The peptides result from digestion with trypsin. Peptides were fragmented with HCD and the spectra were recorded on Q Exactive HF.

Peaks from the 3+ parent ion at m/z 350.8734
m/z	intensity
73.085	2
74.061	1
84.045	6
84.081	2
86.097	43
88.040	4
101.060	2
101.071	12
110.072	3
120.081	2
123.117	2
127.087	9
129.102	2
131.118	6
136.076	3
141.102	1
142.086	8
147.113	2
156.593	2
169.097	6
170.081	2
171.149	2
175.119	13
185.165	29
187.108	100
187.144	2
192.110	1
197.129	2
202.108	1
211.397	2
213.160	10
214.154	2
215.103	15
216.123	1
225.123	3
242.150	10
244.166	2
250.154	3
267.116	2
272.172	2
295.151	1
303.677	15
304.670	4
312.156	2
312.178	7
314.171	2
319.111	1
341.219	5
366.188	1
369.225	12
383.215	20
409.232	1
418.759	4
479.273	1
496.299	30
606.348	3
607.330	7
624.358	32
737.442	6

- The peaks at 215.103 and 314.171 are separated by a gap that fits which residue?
  The separation is 99.068, consistent with valine (V) at residue mass 99.068.

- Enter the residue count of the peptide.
  Length: 9 residues.

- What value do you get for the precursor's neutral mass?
  1049.598 Da, calculated as (m/z − 1.00728) × 3.

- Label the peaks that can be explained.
  175.119 y1 | 312.178 y2 | 156.593 y2++ | 383.215 y3 | 192.110 y3++ | 496.299 y4 | 624.358 y5 | 737.442 y6 | 369.225 y6++ | 418.759 y7++ | 215.103 b2 | 314.171 b3 | 295.151 y2-NH3 | 366.188 y3-NH3 | 479.273 y4-NH3 | 607.330 y5-NH3 | 88.040 a1 | 187.108 a2 | 185.165 VL-CO internal | 213.160 VL internal | 214.154 LQ-CO internal | 242.150 LQ internal | 341.219 VLQ internal | 84.045 imm(Q-NH3) | 86.097 imm(L/I) | 101.071 imm(Q) | 110.072 imm(H)

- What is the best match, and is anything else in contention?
  DVVLQIAHR
Confidence in the match: 99%

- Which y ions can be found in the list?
  y1, y2, y3, y4, y5, y6 and y7.

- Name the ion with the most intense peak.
  The m/z 187.108 peak is a2, meaning the first 2 residues (DV), charge 1+, minus CO.